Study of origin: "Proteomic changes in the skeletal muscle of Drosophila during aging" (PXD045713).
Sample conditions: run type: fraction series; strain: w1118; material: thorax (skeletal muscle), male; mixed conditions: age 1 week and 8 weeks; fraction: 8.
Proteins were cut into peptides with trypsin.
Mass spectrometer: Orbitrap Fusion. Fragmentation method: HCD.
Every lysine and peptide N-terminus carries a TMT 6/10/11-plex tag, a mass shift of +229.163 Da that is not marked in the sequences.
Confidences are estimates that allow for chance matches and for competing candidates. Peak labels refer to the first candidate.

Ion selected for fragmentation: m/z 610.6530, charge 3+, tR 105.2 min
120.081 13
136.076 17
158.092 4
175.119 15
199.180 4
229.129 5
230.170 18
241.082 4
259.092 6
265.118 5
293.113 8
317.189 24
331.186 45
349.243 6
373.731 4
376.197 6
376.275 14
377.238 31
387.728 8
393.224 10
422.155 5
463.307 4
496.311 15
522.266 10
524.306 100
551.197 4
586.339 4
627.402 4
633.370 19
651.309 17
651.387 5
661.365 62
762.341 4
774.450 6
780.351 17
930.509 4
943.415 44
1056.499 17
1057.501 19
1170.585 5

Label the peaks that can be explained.
y1+ at 175.12; y3+ at 393.22; y4+ at 522.27; y5+ at 651.31; y6+ at 780.35; y7+ at 943.42; y8+ at 1056.50; b1+ at 377.24; b2+ at 524.31; b3+ at 661.37; b3++ at 331.19; b4+ at 774.45; b4++ at 387.73; y1-NH3+ at 158.09; y2-NH3+ at 229.13; y3-NH3+ at 376.20; y6-H2O+ at 762.34; a1+ at 349.24; a2+ at 496.31; a3+ at 633.37; internal-EE-H2O at 241.08; internal-EE at 259.09; internal-YE-CO at 265.12; internal-YE at 293.11; internal-YEE at 422.16; internal-YEEE at 551.20; F immonium at 120.08; Y immonium at 136.08; whole tag at 230.17; y8+ isotope at 1057.50

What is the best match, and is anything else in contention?
FFHLIYEEEFAR
Probability: 0.99